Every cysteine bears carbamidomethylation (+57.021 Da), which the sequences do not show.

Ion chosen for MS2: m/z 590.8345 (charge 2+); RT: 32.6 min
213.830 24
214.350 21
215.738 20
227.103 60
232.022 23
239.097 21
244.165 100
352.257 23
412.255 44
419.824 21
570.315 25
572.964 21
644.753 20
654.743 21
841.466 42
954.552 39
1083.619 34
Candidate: PELAK[Lactyl]SAPAPK (strong)
Mass error: +3.8 ppm | Matched intensity: 62% | Observed mass: 1179.654 Da
Peak annotations: 244.165: y2, 227.103: b2, 412.255: y4, 841.466: y8, 954.552: y9, 1083.619: y10, 570.315: y6

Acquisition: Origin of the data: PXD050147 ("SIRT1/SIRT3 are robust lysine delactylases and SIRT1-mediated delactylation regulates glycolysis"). Species of origin: Homo sapiens. Recorded for this sample: strain: HepG2; material: cells; health: hepatoblastoma; genotype: wild type; extract: lysine lactylation peptide enrichment (pan anti-Kla). The proteins had been digested by trypsin. Fragmentation: HCD; instrument: Q Exactive HF.